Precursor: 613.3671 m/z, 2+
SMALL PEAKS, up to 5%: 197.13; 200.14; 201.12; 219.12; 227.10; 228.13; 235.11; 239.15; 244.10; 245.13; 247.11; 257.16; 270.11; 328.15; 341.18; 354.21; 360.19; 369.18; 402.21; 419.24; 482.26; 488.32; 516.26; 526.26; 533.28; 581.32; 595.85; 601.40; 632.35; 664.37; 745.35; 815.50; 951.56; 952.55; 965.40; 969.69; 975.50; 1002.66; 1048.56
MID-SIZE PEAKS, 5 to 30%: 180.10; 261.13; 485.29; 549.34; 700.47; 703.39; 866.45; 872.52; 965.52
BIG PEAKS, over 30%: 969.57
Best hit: GAKPGDVLSILR (confidence 99%)
PTMs: none | Theoretical neutral mass: 1224.7190 Da | Precursor mass error: +0.5 ppm | Explained intensity: 58% | Backbone bonds with an ion: 7 of 11 | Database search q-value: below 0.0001 | Protein's organism: Chlorobaculum tepidum | Order not fixed by the main ion series: G1-A2, S9-R12
Labelled peaks:
y4: 488.32
y5: 601.40
y6: 700.47
y7: 815.50
y8: 872.52
y9: 969.57
y9++: 485.29
y10++: 549.34
b3: 257.16
b4: 354.21
b6: 526.26
y9-H2O: 951.56
y9-NH3: 952.55
b3-H2O: 239.15
AK internal: 200.14
LS internal: 201.12
PGD internal: 270.11
PGDV internal: 369.18
PGDVL internal: 482.26
Likely interfering peptide: IM(ox)VYAVNPFR (2+, m/z 613.32): b2 261.13, b3 360.19, y3 419.24, y4 533.28, y5 632.35, y6 703.39, y7 866.45, y8 965.52

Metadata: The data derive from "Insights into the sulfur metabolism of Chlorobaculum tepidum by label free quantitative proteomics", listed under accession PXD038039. Sample origin: Chlorobaculum tepidum TLS. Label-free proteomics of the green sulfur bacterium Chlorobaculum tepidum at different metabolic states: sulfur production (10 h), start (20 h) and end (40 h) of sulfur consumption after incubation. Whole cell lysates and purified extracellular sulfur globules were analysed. Proteins were subjected to digestion with trypsin. Peptide fragmentation: HCD.